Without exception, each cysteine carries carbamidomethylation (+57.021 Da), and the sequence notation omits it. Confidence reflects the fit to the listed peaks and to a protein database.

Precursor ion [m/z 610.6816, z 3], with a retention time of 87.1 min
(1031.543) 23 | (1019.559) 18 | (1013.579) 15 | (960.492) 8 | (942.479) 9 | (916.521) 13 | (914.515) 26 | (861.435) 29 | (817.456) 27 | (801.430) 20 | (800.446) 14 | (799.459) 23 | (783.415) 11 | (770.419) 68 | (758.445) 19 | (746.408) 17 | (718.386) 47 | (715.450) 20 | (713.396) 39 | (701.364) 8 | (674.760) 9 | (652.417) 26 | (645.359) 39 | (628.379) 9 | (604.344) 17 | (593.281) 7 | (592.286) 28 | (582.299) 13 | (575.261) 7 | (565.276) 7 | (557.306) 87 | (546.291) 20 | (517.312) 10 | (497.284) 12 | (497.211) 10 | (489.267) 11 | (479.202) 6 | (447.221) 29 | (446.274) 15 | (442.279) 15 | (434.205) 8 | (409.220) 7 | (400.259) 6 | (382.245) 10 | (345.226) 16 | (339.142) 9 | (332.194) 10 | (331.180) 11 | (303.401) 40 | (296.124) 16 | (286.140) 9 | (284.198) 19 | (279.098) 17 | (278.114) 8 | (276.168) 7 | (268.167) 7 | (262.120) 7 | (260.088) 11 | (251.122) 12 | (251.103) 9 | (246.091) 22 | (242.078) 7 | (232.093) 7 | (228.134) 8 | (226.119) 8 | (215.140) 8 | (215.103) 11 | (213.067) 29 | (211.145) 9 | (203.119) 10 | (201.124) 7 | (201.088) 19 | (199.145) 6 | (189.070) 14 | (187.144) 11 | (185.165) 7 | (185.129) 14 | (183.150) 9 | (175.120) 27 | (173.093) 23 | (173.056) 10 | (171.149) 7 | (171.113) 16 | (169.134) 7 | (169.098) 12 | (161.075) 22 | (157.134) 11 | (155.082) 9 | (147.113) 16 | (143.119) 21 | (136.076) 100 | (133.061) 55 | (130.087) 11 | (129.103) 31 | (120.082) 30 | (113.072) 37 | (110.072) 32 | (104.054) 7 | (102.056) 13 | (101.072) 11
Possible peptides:
- KFQQAPTIVVNSAGITR - 0.99
PTMs: none; Molecular formula: C81H136N24O24; Theoretical neutral mass: 1829.0159 Da; Bonds covered: 8 of 16; Residues the ladder does not order: K1-T7, G14-T16
Interpreted peaks: 101.072: imm(Q); 120.082: imm(F); 175.120: y1; 446.274: y4; 517.312: y5; 604.344: y6; 701.364: y7-17; 718.386: y7; 783.415: b7-18; 801.430: b7; 817.456: y8; 914.515: b8; 916.521: y9; 1013.579: b9

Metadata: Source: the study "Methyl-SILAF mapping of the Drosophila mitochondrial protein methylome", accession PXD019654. The sample comes from Drosophila melanogaster. Enzyme used for proteolysis: trypsin. Fragmentation was carried out by HCD.